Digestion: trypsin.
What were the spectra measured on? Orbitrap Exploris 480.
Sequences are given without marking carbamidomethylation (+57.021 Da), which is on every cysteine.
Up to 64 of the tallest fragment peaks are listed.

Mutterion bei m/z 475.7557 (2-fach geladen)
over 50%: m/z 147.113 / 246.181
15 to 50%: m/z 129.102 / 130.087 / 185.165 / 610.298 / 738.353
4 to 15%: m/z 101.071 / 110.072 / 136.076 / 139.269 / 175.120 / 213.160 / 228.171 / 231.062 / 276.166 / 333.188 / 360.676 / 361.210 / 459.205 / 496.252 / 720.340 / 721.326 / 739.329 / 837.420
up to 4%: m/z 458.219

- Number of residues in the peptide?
  The peptide is 8 residues long.

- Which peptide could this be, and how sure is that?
  LVQNYGTR (prob. 99%)

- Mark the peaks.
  [(738.353, "y6"), (185.165, "a2"), (610.298, "y5"), (721.326, "y6-NH3"), (837.420, "y7"), (333.188, "y3"), (136.076, "Imm-Y"), (101.071, "Imm-Q"), (213.160, "b2"), (496.252, "y4"), (175.120, "y1"), (720.340, "y6-H2O"), (360.676, "y6-H2O^2"), (276.166, "y2")]

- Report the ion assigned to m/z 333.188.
  Identity of m/z 333.188: y3 - the last 3 residues (GTR), charge 1+.

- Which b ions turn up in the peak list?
  b2.

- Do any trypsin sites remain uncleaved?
  The peptide contains none.